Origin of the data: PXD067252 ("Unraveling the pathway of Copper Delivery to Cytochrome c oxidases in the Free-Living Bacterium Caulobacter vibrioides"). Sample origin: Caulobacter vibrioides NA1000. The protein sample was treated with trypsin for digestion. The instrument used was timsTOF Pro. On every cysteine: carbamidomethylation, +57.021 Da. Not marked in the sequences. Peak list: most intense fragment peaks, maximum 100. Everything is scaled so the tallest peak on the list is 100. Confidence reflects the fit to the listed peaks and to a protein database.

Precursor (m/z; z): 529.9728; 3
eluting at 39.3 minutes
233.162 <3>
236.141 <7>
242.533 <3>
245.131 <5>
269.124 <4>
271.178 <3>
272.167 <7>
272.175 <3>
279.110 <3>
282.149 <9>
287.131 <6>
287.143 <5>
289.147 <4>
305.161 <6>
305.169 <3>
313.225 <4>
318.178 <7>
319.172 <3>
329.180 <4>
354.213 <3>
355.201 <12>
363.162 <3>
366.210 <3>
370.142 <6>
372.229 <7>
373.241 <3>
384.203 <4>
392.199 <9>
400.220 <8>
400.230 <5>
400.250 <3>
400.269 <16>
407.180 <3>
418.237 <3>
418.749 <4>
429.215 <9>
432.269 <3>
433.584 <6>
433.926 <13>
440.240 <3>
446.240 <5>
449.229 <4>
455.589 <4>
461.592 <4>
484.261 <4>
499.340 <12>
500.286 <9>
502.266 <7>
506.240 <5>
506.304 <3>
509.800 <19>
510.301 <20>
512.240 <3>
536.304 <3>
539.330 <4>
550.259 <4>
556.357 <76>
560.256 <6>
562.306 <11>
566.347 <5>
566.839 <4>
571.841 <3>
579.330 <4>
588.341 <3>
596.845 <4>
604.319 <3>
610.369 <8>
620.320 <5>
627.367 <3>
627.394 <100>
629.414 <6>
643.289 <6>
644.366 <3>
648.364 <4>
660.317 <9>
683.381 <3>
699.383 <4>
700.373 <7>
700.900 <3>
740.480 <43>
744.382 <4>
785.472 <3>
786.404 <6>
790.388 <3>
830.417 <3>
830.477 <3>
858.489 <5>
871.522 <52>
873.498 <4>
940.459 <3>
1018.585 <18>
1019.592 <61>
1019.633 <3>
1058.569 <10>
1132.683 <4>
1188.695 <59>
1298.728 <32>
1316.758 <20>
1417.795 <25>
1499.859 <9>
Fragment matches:
| m/z | ion |
|---|---|
| 272.175 | y2 +PR |
| 400.269 | y3 +K |
| 499.340 | y4 +V |
| 556.357 | y5 +G |
| 627.394 | y6 +A |
| 740.480 | y7 +L |
| 871.522 | y8 +M |
| 1018.585 | y9 +F |
| 509.800 | y9++ |
| 566.347 | y10++ +I |
| 1188.695 | y11 +G |
| 1417.795 | y13 +TQ |
| 400.220 | b4 |
| 1316.758 | b13 |
| 539.330 | y5-NH3 |
| 610.369 | y6-NH3 |
| 700.900 | y13-NH3++ |
| 1499.859 | y14-NH3 |
| 699.383 | b7-H2O |
| 700.373 | b7-NH3 |
| 830.417 | b8-H2O |
| 1298.728 | b13-H2O |
| 245.131 | int ML |
| 392.199 | int IFM |
| 446.240 | int QGIF |
| 510.301 | y9++ iso1 |
ID: AVTQGIFMLAGVKPR (prob. 99%)
Monoisotopic mass: 1586.8967 Da | Share of listed intensity explained: 58% | Observed mass: 1586.897 Da | Order taken from the database: A1-V2, T3-Q4, P14-R15